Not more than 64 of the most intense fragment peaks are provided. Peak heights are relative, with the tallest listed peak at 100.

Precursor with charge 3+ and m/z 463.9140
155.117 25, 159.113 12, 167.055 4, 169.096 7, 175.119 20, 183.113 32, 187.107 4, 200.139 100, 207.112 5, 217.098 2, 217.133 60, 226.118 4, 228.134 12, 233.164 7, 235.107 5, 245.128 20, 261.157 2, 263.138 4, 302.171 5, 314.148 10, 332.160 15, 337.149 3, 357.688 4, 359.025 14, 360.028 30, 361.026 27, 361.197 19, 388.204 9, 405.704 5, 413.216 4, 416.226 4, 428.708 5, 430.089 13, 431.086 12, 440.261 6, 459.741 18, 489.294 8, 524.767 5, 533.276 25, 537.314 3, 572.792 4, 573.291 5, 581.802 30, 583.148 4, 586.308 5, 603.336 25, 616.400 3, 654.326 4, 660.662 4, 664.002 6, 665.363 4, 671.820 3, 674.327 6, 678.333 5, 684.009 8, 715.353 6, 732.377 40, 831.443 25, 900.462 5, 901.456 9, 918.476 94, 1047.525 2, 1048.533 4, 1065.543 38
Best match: NLPFSVENKWR [high, 99%]
Modifications: none; Elemental formula: C64H96N18O17; Error: +0.1 ppm; Cleavages seen: 9 of 10; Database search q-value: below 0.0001; Neutral mass: 1388.720 Da
Ion assignments: {"159.113": "int(SV-CO)", "169.096": "int(SV-H2O)", "175.119": "y1", "187.107": "int(SV)", "200.139": "a2", "207.112": "int(FS-CO)", "217.098": "int(FS-H2O)", "217.133": "int(PF-CO)", "228.134": "b2", "235.107": "int(FS)", "245.128": "int(PF)", "302.171": "y4++", "314.148": "int(PFS-H2O)", "332.160": "int(PFS)", "357.688": "y5-H2O++", "361.197": "y2", "388.204": "y9+++", "416.226": "y6++", "459.741": "y7++", "489.294": "y3", "524.767": "y8-NH3++", "533.276": "y8++", "572.792": "y9-H2O++", "573.291": "y9-NH3++", "581.802": "y9++", "586.308": "y4-NH3", "603.336": "y4", "715.353": "y5-NH3", "732.377": "y5", "831.443": "y6", "900.462": "y7-H2O", "918.476": "y7", "1047.525": "y8-H2O", "1065.543": "y8"}

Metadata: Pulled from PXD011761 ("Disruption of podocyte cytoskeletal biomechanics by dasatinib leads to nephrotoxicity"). organism=Mus musculus. Lysates were immunoprecipitated with anti-phosphotyrosine beads, run on SDS-PAGE and digested in-gel with trypsin. Peptides were separated on a nanoLC C18 column (205 min gradient) and analysed on a Q Exactive in positive mode with data-dependent MS/MS. Recorded for this sample: strain: conditionally immortalized mouse podocyte line; material: differentiated podocytes (cultured cells); treatment: dasatinib; dose: 2 µM; time: 1 h treatment; extract: phosphotyrosine immunoprecipitation, in-gel trypsin digest. Peptides were generated by digestion with trypsin. The measurements were made on Q Exactive.